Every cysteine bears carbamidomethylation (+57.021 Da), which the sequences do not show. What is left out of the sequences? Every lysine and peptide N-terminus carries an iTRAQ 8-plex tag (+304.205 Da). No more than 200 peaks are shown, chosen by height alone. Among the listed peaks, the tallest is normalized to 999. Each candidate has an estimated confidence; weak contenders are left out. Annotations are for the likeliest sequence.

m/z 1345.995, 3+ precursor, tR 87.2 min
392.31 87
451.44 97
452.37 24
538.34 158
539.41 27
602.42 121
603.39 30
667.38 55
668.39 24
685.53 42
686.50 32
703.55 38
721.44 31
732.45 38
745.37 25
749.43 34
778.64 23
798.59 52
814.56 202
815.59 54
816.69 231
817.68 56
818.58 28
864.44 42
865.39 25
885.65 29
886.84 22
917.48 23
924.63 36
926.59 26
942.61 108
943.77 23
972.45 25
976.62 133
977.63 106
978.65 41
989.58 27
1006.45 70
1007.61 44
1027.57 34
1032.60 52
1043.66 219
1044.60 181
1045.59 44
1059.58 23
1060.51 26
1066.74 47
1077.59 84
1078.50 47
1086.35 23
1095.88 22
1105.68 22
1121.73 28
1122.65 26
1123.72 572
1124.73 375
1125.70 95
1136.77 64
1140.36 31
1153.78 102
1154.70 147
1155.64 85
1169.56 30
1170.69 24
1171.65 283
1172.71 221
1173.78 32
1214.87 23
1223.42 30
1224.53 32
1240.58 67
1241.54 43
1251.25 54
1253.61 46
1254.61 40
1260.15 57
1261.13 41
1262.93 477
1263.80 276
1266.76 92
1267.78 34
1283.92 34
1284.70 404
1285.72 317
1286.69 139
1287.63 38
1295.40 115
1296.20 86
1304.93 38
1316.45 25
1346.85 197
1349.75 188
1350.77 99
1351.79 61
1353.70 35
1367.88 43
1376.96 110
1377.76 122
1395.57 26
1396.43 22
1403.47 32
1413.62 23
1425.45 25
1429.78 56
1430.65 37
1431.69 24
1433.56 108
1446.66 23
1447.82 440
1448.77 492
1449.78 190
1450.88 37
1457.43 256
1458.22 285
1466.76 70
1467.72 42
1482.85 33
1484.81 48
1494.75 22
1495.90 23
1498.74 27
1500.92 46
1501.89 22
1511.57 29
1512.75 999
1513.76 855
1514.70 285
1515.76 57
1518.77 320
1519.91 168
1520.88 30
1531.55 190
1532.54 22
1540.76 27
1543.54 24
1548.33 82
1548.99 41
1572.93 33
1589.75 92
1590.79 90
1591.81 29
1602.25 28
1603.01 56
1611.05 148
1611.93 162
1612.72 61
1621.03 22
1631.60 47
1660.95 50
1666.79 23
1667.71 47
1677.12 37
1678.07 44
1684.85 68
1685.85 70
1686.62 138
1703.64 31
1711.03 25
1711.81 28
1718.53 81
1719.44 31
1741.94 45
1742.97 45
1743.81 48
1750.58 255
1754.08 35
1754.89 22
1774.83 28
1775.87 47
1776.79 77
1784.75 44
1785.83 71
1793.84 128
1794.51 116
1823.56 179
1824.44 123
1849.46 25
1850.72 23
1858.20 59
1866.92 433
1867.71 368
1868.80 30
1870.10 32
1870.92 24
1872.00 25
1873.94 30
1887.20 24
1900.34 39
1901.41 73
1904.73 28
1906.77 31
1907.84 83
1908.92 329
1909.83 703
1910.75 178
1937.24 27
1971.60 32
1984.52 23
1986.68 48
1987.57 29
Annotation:
392.31: b1
451.44: y1
452.37: y1 13C
538.34: y2
539.41: y2 13C
602.42: b3
603.39: b3 13C
667.38: y3
668.39: y3 13C
703.55: b4
814.56: y4
815.59: y4 13C
816.69: b5
817.68: b5 13C
942.61: y5
943.77: y5 13C
976.62: b6
977.63: b6 13C
1043.66: y6
1044.60: y6 13C
1123.72: b7
1124.73: b7 13C
1153.78: y7-H2O
1154.70: y7-NH3
1155.64: y7-NH3 13C
1171.65: y7
1172.71: y7 13C
1262.93: y20^2+
1266.76: y8-H2O
1284.70: y8
1285.72: y8 13C
1295.40: b21^2+
1349.75: b9
1350.77: b9 13C
1376.96: b22^2+
1433.56: b23^2+
1447.82: y9
1457.43: y23^2+
1512.75: b10
1513.76: b10 13C
1518.77: y10
1519.91: y10 13C
1589.75: y11
1590.79: y11 13C
1611.05: y25^2+
1611.93: b26^2+
1660.95: y12
1666.79: b12
1775.87: y13
Peptide: SPLTICFPEYPGSNTYEDAAAYIQTQFESK 0.99
Elemental formula: C168[13C]14H271N41[15N]2O58S
Calculated mass: 4034.9709 Da
Observed mass: 4034.963 Da

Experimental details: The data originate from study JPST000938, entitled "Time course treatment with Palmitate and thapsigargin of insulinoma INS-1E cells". Organism of origin: Rattus rattus. Recorded for this sample: material: INS-1E insulinoma cells; strain: INS-1E. The proteins had been digested by trypsin. Fragmentation was carried out by CID, with LTQ Orbitrap Velos as the instrument. The fragment scans are low resolution (about ±0.5 m/z).